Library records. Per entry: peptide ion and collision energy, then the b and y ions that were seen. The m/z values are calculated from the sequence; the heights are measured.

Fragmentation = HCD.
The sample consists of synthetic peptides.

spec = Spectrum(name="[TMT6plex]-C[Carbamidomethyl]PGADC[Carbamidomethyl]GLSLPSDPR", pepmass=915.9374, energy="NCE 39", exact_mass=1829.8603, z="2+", mz=np.array([175.119,272.172,390.201,544.275,615.312,730.339,884.484,890.370,947.391,1060.475,1147.507,1260.591]), int=np.array([220,1000,180,20,20,60,10,10,20,20,30,10]), ann=["y1","y2","b1","b3","b4","b5","y8","b6","b7","b8","b9","b10"])

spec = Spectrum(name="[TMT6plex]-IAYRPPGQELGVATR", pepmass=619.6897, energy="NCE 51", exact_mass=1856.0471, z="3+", mz=np.array([175.119,276.167,343.254,347.204,367.232,414.291,415.758,446.272,492.795,503.294,514.280,556.824,562.807,577.355,616.378,621.346,677.888,706.398,745.420,873.479,930.500,1027.553,1124.606]), int=np.array([870,90,860,120,30,1000,40,50,50,250,20,90,20,310,250,200,40,60,100,60,180,190,130]), ann=["y1","y2","b1","y3","b4(2+)","b2","b5(2+)","y4","b7(2+)","y5","y10(2+)","b8(2+)","y11(2+)","b3","y6","b9(2+)","b10(2+)","b11(2+)","y7","y8","y9","y10","y11"])

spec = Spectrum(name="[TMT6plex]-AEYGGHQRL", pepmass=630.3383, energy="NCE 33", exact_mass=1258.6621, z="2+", mz=np.array([288.203,301.207,416.262,430.250,486.740,564.791,593.313,650.335,667.363,707.356,830.427,844.415,959.469,972.474]), int=np.array([100,370,90,640,440,1000,220,120,280,290,440,360,350,130]), ann=["y2","b1","y3","b2","b7(2+)","b8(2+)","b3","b4","y6","b5","y7","b6","y8","b7"])

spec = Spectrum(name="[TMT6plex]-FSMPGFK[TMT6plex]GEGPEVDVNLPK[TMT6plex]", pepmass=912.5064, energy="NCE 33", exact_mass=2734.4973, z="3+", mz=np.array([376.276,377.239,464.271,473.328,586.413,595.311,620.361,627.359,655.870,700.456,720.391,748.902,799.524,861.950,896.454,911.484,914.551,920.533,968.998,994.067,1013.619,1018.532,1022.578,1071.104,1075.553,1132.095,1136.624,1180.140,1239.715,1296.736,1439.776,1482.800]), int=np.array([110,150,160,1000,110,290,20,140,40,160,390,160,290,220,30,180,130,80,500,20,70,110,20,260,250,180,30,70,40,70,20,20]), ann=["y1","b1","b2","y2","y3","b3","y9(2+)","b7(2+)","b8(2+)","y4","b9(2+)","b10(2+)","y5","b12(2+)","b6","b13(2+)","y6","y13(2+)","b14(2+)","y14(2+)","y7","b15(2+)","y15(2+)","y16(2+)","b16(2+)","b17(2+)","y17(2+)","y18(2+)","y9","y10","b9","y12"])

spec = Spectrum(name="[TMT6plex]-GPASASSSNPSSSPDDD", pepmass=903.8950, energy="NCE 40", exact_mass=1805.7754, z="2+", mz=np.array([134.045,249.072,287.192,364.099,455.282,461.151,542.314,548.183,613.351,700.383,787.415,819.300,874.447,988.490,1085.542,1172.574,1259.607]), int=np.array([30,80,220,150,330,1000,490,130,460,390,280,50,310,940,40,70,50]), ann=["y1","y2","b1","y3","b3","y4","b4","y5","b5","b6","b7","y8","b8","b9","b10","b11","b12"])

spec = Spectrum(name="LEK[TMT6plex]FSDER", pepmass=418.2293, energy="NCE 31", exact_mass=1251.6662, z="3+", mz=np.array([175.119,243.134,300.700,304.162,327.148,419.188,505.777,506.221,570.298,600.392,653.289]), int=np.array([200,220,110,1000,10,120,900,210,530,160,300]), ann=["y1","b2","b3(2+)","y2","y5(2+)","y3","y6(2+)","y4","y7(2+)","b3","y5"])